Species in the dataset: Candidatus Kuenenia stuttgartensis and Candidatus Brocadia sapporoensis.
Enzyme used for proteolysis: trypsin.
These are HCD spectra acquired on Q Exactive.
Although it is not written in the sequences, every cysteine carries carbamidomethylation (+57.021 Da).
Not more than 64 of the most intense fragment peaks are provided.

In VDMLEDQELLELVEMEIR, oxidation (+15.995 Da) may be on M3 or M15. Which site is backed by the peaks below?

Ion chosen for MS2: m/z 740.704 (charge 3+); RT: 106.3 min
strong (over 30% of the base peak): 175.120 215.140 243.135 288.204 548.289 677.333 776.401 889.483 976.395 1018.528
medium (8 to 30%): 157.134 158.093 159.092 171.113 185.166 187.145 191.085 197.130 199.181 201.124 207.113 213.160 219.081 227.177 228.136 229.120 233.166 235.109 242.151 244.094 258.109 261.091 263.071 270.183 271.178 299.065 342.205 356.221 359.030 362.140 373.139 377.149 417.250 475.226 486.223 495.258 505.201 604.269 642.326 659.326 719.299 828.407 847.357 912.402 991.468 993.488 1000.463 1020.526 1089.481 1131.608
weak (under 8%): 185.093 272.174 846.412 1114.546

VDM[Oxidation]LEDQELLELVEMEIR, modified at M3. y5 at 677.333, y6 at 776.401 and y8 at 1018.528 can be explained by M3 but not by M15.

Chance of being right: 0.99
Explained peaks: 175.120 [y1], 288.204 [y2], 417.250 [y3], 548.289 [y4], 677.333 [y5], 776.401 [y6], 889.483 [y7], 1018.528 [y8], 1131.608 [y9], 362.140 [b3], 475.226 [b4], 604.269 [b5], 719.299 [b6], 847.357 [b7], 976.395 [b8], 1089.481 [b9], 158.093 [y1-NH3], 271.178 [y2-NH3], 659.326 [y5-H2O], 912.402 [b8-CH4SO], 185.166 [internal-LV-CO], 199.181 [internal-LL-CO], 201.124 [internal-VE-CO], 213.160 [internal-LV], 215.140 [internal-LE-CO], 227.177 [internal-LL], 229.120 [internal-VE], 243.135 [internal-LE], 244.094 [internal-DQ], 258.109 [internal-QE], 261.091 [internal-EM], 263.071 [internal-DM[Oxidation]], 342.205 [internal-ELV], 356.221 [internal-ELL], 373.139 [internal-EDQ], 486.223 [internal-LEDQ], 505.201 [internal-DM[Oxidation]LE]